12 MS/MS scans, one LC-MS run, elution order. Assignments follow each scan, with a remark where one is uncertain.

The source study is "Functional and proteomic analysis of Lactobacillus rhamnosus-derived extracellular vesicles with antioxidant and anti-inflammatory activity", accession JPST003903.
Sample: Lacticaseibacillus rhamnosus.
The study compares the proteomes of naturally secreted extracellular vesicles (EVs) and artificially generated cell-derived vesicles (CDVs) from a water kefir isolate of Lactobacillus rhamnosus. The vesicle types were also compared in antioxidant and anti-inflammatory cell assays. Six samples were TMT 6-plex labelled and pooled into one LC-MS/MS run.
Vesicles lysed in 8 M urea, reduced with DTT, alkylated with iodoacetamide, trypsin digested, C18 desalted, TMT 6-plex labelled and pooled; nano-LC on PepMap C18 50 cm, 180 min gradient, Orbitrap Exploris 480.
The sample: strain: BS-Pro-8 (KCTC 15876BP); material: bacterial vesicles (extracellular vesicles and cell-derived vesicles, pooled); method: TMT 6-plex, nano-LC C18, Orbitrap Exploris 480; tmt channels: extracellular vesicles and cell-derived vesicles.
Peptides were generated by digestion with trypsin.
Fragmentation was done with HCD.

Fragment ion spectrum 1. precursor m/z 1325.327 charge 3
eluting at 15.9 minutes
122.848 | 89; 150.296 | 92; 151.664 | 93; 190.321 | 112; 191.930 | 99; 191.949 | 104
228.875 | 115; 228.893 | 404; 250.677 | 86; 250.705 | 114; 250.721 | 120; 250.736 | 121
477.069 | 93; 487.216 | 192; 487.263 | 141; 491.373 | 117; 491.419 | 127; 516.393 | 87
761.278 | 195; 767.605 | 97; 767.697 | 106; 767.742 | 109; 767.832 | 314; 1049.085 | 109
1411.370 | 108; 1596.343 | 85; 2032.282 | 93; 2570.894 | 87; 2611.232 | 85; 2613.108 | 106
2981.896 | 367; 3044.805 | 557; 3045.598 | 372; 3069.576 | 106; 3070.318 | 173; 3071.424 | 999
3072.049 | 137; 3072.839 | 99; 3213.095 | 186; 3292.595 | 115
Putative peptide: unidentified

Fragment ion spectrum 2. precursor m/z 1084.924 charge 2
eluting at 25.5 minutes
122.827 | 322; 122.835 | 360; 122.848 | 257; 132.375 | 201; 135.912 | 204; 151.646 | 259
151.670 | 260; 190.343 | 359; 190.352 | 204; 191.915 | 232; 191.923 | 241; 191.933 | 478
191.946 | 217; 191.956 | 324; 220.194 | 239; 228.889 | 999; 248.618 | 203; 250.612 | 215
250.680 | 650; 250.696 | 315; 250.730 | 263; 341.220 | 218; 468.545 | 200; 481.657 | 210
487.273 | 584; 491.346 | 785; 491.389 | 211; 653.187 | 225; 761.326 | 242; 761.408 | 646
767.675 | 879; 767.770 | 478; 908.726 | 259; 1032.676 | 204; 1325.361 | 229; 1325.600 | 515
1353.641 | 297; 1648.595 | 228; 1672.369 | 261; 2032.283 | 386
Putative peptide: unassigned

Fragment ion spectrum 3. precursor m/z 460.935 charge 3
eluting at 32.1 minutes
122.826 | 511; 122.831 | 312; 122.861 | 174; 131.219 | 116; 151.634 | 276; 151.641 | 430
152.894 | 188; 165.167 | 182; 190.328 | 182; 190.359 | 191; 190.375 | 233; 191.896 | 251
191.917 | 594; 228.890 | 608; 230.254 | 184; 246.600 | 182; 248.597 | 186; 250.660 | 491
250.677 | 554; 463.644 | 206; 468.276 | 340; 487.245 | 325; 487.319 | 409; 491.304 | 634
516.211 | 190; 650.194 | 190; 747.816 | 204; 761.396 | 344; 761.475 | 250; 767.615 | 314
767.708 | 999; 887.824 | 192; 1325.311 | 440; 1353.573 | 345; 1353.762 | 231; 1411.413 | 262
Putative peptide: unknown

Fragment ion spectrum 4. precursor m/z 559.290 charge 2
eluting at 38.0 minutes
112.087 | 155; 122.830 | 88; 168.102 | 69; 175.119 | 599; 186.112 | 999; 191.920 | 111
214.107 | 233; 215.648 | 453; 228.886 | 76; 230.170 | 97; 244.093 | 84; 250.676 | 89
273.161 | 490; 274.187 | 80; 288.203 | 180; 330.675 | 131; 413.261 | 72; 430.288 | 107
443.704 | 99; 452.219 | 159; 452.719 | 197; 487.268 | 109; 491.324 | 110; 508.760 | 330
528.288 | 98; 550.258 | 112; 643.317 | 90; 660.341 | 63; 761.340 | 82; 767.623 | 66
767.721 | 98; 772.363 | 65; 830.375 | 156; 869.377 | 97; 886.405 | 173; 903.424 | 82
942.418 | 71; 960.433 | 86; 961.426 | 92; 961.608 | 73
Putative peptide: [TMT6plex]-ADSPDDLR (very low)
Assignments:
| m/z | ion |
|---|---|
| 112.09 | immonium R-NH3 |
| 175.12 | y1 |
| 230.17 | tag ion |
| 288.20 | y2 |
| 830.38 | b6 |

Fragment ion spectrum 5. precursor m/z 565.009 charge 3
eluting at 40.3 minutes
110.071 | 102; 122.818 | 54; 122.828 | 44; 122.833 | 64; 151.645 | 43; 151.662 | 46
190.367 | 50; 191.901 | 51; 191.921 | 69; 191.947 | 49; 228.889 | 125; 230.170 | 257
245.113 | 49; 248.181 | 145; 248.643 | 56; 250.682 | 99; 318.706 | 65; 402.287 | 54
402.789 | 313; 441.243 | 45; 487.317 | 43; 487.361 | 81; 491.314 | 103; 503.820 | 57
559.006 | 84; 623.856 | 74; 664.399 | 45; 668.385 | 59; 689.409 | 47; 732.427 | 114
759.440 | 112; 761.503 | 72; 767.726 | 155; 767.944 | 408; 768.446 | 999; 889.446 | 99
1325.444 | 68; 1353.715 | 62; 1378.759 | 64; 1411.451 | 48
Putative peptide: [TMT6plex]-SQLESDK[TMT6plex]AK[TMT6plex] (low)
Assignments:
| m/z | ion |
|---|---|
| 230.17 | tag ion |
| 402.79 | y3(2+) |
| 503.82 | y5(2+) |
| 559.01 | precursor-H2O(3+) |
| 623.86 | b7(2+) |
| 889.45 | b6 |

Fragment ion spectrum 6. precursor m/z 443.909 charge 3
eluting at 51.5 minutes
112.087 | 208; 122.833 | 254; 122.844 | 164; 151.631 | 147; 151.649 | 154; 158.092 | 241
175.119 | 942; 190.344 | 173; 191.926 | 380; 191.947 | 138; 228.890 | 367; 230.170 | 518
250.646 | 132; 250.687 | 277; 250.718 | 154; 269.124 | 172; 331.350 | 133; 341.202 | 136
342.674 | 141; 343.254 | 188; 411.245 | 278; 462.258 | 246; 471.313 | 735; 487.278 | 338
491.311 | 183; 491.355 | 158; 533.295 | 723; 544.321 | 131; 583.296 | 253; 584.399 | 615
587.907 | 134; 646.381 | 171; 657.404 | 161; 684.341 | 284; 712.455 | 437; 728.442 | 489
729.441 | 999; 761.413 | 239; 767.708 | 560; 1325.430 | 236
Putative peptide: [TMT6plex]-MTALTGDHVR (high)
Share of listed intensity explained: 32% | Backbone bonds with an ion: 6 of 9 | Taxon: Lacticaseibacillus rhamnosus
Assignments:
| m/z | ion |
|---|---|
| 112.09 | immonium R-NH3 |
| 158.09 | y1-NH3 |
| 175.12 | y1 |
| 230.17 | tag ion |
| 342.67 | y6(2+) |
| 411.25 | y3 |
| 462.26 | b2 |
| 533.30 | b3 |
| 583.30 | y5 |
| 646.38 | b4 |
| 684.34 | y6 |

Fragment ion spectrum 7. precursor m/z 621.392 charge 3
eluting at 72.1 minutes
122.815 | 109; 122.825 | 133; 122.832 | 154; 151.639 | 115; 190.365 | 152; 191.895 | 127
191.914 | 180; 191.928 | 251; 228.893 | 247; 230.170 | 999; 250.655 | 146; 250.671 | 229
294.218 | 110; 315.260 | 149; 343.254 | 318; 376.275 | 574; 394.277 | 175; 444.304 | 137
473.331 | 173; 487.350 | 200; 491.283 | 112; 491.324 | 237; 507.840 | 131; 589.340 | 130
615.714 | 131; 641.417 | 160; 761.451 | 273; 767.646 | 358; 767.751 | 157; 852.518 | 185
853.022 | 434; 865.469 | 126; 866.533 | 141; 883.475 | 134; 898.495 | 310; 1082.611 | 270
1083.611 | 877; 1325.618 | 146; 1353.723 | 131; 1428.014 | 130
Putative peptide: [TMT6plex]-K[TMT6plex]VTVQTEELK[TMT6plex] (low)
Assignments:
| m/z | ion |
|---|---|
| 230.17 | tag ion |
| 294.22 | b1(2+) |
| 376.28 | y1 |
| 394.28 | b3(2+) |
| 507.84 | b5(2+) |
| 615.71 | precursor-NH3(3+) |

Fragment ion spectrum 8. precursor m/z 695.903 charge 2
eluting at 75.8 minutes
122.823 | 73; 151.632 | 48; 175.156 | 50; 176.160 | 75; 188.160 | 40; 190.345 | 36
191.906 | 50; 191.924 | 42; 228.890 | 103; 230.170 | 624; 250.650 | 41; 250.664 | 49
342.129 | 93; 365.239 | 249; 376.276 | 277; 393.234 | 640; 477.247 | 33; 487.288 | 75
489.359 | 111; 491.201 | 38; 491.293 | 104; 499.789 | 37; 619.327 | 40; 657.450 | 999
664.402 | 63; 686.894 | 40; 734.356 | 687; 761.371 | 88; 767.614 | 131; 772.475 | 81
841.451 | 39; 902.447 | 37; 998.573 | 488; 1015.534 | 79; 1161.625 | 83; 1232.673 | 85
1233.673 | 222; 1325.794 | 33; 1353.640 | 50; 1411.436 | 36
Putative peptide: [TMT6plex]-YPEDPAIK[TMT6plex] (moderate)
Assignments:
| m/z | ion |
|---|---|
| 230.17 | tag ion |
| 342.13 | PED internal |
| 365.24 | a1 |
| 376.28 | y1 |
| 393.23 | b1 |
| 489.36 | y2 |
| 499.79 | y7(2+) |
| 619.33 | b3 |
| 657.45 | y4 |
| 686.89 | precursor-H2O(2+) |
| 734.36 | b4 |
| 772.48 | y5 |
| 902.45 | b6 |
| 998.57 | y7 |
| 1015.53 | b7 |

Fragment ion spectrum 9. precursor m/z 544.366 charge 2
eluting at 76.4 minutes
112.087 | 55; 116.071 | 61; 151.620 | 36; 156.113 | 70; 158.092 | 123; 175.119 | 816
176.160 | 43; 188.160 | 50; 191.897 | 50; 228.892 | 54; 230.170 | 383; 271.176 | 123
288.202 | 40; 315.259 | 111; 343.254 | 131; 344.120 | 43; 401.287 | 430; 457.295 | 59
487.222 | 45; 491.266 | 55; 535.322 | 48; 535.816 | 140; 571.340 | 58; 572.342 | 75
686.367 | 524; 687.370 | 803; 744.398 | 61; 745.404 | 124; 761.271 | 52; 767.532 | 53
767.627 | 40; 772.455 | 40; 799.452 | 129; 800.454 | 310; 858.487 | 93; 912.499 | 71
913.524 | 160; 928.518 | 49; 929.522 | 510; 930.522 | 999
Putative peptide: [TMT6plex]-GLLAGAK[TMT6plex] (low)
Assignments:
| m/z | ion |
|---|---|
| 230.17 | tag ion |
Probably mixed in: [TMT6plex]-INNDILR, charge 2, m/z 543.83; its peaks: y1 175.12, y2 288.20, y3 401.29, b2 457.30, b3 571.34, b4 686.37, y6 744.40, b5 799.45

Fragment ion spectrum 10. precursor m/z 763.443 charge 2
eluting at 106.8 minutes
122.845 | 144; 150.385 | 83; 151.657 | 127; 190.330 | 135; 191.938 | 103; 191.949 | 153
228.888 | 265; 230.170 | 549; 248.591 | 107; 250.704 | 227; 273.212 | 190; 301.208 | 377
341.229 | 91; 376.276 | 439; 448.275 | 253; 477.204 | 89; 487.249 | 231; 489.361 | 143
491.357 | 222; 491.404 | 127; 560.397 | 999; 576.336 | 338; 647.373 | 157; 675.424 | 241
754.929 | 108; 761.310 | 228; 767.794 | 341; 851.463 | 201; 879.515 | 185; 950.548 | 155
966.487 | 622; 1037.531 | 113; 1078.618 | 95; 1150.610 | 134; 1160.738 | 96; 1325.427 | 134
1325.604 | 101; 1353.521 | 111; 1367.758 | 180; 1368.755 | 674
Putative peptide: [TMT6plex]-AQFALFDQK[TMT6plex] (very low); [TMT6plex]-AFQALFDQK[TMT6plex] (very low)
The order of two neighbouring residues is in doubt.
Assignments, taking the likeliest candidate:
| m/z | ion |
|---|---|
| 230.17 | tag ion |
| 273.21 | a1 |
| 301.21 | b1 |
| 376.28 | y1 |
| 576.34 | b3 |
| 647.37 | b4 |
| 754.93 | precursor-NH3(2+) |
| 879.52 | y5 |
| 950.55 | y6 |
| 1150.61 | b8 |

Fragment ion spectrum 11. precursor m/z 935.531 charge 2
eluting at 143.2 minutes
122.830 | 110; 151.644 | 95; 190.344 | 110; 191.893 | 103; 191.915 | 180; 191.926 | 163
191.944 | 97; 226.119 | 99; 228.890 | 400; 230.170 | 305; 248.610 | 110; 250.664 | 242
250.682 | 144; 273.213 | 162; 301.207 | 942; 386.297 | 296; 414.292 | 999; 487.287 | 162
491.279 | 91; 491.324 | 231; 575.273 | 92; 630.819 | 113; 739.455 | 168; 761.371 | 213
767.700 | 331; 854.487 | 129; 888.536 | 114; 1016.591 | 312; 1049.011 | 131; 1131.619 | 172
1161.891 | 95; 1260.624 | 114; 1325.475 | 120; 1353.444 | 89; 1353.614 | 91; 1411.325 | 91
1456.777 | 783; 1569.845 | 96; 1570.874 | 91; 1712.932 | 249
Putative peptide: [TMT6plex]-AIPLDDQPTLALFAR (moderate)
Assignments:
| m/z | ion |
|---|---|
| 226.12 | QP internal |
| 230.17 | tag ion |
| 273.21 | a1 |
| 301.21 | b1 |
| 386.30 | a2 |
| 414.29 | b2 |
| 739.46 | b5 |
| 854.49 | b6 |
| 888.54 | y8 |
| 1016.59 | y9 |
| 1131.62 | y10 |
| 1456.78 | y13 |
| 1569.85 | y14 |

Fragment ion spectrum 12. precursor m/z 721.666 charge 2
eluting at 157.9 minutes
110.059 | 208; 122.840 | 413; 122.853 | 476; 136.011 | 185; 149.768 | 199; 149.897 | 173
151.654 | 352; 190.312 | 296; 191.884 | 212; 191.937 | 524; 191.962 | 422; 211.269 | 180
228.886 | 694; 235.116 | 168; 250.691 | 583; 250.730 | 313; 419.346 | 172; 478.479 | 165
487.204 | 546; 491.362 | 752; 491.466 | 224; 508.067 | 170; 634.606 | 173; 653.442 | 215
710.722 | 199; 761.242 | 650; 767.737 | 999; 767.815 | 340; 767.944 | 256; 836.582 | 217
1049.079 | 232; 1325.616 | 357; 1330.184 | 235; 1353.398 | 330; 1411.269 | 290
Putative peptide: unassigned